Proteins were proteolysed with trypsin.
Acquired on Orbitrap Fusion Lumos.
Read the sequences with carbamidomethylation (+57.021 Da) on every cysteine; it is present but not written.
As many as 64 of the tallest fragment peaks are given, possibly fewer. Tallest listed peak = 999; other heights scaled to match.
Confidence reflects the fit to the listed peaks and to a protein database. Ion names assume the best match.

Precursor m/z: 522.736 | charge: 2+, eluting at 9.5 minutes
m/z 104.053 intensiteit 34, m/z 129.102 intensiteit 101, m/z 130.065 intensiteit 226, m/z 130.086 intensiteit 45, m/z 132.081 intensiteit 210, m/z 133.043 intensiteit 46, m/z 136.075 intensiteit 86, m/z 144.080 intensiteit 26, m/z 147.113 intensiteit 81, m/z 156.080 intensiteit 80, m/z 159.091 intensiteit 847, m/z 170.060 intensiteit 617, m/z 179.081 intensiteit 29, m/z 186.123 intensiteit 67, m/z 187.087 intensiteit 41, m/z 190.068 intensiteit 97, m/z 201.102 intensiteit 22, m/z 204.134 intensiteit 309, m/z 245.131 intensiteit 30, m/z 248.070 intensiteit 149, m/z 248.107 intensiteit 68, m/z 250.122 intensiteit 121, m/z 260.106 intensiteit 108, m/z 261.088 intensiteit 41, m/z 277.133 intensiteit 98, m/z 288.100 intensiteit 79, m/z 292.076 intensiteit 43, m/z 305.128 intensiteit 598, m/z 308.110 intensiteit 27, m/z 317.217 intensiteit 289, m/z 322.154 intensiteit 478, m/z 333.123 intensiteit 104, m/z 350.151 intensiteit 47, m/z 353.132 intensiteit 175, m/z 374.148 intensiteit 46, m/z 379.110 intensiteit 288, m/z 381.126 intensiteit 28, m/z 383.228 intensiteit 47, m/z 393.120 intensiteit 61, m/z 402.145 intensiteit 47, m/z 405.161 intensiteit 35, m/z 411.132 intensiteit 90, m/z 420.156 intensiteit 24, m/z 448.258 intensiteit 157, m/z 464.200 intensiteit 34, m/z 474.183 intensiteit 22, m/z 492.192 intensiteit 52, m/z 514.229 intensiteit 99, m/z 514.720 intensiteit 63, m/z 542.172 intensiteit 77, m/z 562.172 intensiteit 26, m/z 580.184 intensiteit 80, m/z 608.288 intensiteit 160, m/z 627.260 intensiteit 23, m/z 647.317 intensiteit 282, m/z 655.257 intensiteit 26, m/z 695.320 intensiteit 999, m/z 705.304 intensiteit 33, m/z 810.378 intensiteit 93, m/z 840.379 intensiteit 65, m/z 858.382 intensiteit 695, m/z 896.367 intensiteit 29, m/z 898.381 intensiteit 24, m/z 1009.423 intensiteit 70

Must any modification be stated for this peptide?
No, there is none to report.

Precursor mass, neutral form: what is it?
Neutral mass: 1043.457 Da; formula: (m/z − 1.00728) × 2.

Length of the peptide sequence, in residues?
Its length is 8 residues.

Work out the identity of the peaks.
147.113 y1 +K
204.134 y2 +G
317.217 y3 +L
448.258 y4 +M
608.288 y5 +C
695.320 y6 +S
858.382 y7 +Y
350.151 b2 +WY
129.102 y1-18
130.086 y1-17
186.123 y2-18
840.379 y7-18
322.154 a2
245.131 internal ML
248.070 internal SC
292.076 internal CM
379.110 internal SCM
393.120 internal YSC-18
405.161 internal CML
411.132 internal YSC
492.192 internal SCML
542.172 internal YSCM
104.053 imm. M
133.043 imm. C(cam)
136.075 imm. Y
159.091 imm. W

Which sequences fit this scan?
1. WYSCMLGK [confident]

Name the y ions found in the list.
y1, y2, y3, y4, y5, y6 and y7.

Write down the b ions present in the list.
b2.